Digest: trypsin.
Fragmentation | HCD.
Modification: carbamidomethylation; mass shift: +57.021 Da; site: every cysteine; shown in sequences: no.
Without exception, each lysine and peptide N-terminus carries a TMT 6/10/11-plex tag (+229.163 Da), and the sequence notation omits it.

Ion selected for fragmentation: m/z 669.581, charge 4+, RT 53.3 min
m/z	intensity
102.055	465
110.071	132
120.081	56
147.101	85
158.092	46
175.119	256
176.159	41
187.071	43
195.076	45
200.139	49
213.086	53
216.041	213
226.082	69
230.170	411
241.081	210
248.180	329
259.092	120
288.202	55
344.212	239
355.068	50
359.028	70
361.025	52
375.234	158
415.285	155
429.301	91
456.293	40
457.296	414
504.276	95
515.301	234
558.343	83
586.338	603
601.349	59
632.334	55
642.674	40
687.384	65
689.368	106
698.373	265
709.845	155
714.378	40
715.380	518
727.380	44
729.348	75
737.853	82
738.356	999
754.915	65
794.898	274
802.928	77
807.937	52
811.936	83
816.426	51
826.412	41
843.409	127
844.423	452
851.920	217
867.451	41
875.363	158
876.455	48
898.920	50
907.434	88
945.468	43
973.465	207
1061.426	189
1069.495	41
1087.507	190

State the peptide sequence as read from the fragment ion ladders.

Converting the precursor at m/z 669.581 (4+) to neutral mass gives 2674.295 Da.

For the y series, read from the C-terminus and start from water plus a proton (19.018):
y1 175.119: +156.101 = R
y2 288.202: +113.083 = L/I
y3 375.234: +87.032 = S
y4 504.276: +129.042 = E
y5 632.334: +128.058 = Q
y6 875.363: +243.029 = Y(+79.97)
y? 1061.426: +186.063 = tentatively W, or A + D, or E + G, order unknown
Remainder from the last y ion to MH+: 1613.88 = a stretch that the mass alone does not identify

Series: b; read from: N-terminus; start: a proton (1.007):
b1 344.212: +343.205 = N with the terminal +229.16
b2 457.296: +113.084 = L/I
b3 586.338: +129.042 = E
b4 715.380: +129.042 = E
b5 844.423: +129.043 = E
b6 973.465: +129.042 = E
b7 1087.507: +114.042 = N

b 1087.507 plus y 1061.426 differs from the neutral mass plus two protons by 527.38 = a stretch that the mass alone does not identify

Sequence with mass gaps: NLEEEEN{527.38}{186.063}Y[+79.9663]QESLR. Each L may be isoleucine.

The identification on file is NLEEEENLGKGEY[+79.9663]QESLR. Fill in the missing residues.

527.38 Da is LGK[+229.1629], whose residues add up to 527.363.
186.063 Da is GE, whose residues add up to 186.064.
Calculated mass 2674.289 Da; observed 2674.295 Da.

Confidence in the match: secure, 99%
Annotation: 102.055 is imm E, 158.092 is y1-NH3, 175.119 is y1, 187.071 is internal GE, 216.041 is imm Y(ph), 230.170 is whole tag, 241.081 is internal EE-H2O, 259.092 is internal EE, 288.202 is y2, 344.212 is b1, 375.234 is y3, 415.285 is internal GK, 429.301 is a2, 457.296 is b2, 504.276 is y4, 558.343 is a3, 586.338 is b3, 601.349 is internal GKGE, 632.334 is y5, 687.384 is a4, 709.845 is y9²⁺, 715.380 is b4, 729.348 is y10-H2O²⁺, 738.356 is y10²⁺, 794.898 is y11²⁺, 807.937 is b10²⁺, 816.426 is a5, 826.412 is b5-H2O, 843.409 is y12-NH3²⁺, 844.423 is b5, 851.920 is y12²⁺, 875.363 is y6, 907.434 is y13-H2O²⁺, 945.468 is a6, 973.465 is b6, 1061.426 is y8, 1069.495 is b7-H2O, 1087.507 is b7